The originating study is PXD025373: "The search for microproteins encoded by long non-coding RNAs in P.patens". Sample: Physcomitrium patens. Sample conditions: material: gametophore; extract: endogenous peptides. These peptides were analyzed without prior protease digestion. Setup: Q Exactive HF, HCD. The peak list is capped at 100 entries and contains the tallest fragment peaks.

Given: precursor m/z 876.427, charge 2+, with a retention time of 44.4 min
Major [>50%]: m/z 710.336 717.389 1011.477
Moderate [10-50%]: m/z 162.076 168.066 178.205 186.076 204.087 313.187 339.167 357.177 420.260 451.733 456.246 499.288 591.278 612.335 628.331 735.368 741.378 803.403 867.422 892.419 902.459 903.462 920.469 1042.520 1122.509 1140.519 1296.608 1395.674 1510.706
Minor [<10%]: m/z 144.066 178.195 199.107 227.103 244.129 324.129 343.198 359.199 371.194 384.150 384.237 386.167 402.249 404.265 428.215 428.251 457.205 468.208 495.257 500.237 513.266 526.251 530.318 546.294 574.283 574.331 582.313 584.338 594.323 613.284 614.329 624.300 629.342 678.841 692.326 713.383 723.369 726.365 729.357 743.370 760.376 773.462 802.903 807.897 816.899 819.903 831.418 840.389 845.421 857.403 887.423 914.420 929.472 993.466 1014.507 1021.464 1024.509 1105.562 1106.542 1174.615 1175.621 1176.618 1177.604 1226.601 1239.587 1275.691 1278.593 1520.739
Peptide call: [+42.0106]-AKDVGVEPGFPSKDYT
Reliability: confident, 99%
PTMs: acetylation on the N-terminus | Calculated mass: 1750.8414 Da | Cleavages seen: 14 of 15 | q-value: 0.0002 | Neutral mass: 1750.839 Da | Residues the ladder does not order: K13-D14
Interpreted peaks: internal-EP-CO (199.107), internal-EP (227.103), internal-KD (244.129), internal-PSK (313.187), b3-H2O (339.167), internal-KDV (343.198), b3 (357.177), internal-DVGV (371.194), internal-PSKD (428.215), a4 (428.251), b4 (456.246), b5-H2O (495.257), b5 (513.266), y4 (526.251), a6 (584.338), internal-PSKDY (591.278), b6-H2O (594.323), b6 (612.335), y5 (613.284), internal-PGFPSK (614.329), y6-H2O (692.326), y6 (710.336), a7 (713.383), b7-H2O (723.369), b14-H2O^2 (726.365), b14^2 (735.368), b7 (741.378), b15-H2O^2 (807.897), b15^2 (816.899), y15^2 (819.903), y7 (857.403), parent-H2O^2 (867.422), y8 (914.420), y9-H2O (993.466), y9 (1011.477), b10-H2O (1024.509), b10 (1042.520), y10-H2O (1122.509), y10 (1140.519), b12 (1226.601), y11 (1239.587), y12-H2O (1278.593), y12 (1296.608), y13 (1395.674), y14 (1510.706)